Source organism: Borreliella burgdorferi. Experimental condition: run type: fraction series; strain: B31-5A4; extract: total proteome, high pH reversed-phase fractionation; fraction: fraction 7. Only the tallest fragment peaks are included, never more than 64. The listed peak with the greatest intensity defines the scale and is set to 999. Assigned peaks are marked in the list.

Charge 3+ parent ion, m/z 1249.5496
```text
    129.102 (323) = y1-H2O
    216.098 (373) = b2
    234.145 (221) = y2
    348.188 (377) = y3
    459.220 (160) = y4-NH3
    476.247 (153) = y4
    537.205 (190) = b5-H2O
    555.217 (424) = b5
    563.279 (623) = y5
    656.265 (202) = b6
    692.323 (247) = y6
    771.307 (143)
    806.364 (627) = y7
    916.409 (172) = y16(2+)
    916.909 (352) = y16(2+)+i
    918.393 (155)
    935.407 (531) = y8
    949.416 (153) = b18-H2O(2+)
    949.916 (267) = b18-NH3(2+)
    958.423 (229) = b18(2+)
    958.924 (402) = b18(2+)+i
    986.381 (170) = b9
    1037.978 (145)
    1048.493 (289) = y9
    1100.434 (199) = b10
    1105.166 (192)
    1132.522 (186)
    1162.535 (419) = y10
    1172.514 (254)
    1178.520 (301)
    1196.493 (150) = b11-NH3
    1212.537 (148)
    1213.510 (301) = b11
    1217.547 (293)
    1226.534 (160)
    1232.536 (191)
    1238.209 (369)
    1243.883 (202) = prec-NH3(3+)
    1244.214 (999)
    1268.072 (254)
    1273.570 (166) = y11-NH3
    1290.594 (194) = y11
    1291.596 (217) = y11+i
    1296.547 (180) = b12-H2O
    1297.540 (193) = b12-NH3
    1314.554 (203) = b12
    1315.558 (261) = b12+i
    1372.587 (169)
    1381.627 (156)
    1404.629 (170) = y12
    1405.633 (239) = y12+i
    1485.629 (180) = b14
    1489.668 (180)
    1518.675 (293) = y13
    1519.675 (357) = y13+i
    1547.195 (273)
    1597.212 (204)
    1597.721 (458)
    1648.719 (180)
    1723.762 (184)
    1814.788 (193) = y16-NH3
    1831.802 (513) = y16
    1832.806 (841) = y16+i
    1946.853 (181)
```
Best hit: NTSN(+0.98)HTNSENLTGNSTKNPSENNQNLENESQNSK (prob. 85%)
Formula: C145H232N50O67
Calculated monoisotopic mass: 3745.6284 Da
Precursor error: -0.4 ppm
Bond coverage: 21 of 33
Observed mass: 3745.627 Da
Order not fixed by the main ion series: N1-T2, S3-H5, N7-E9, G13-N14, S15-N18, P19-E21, S33-K34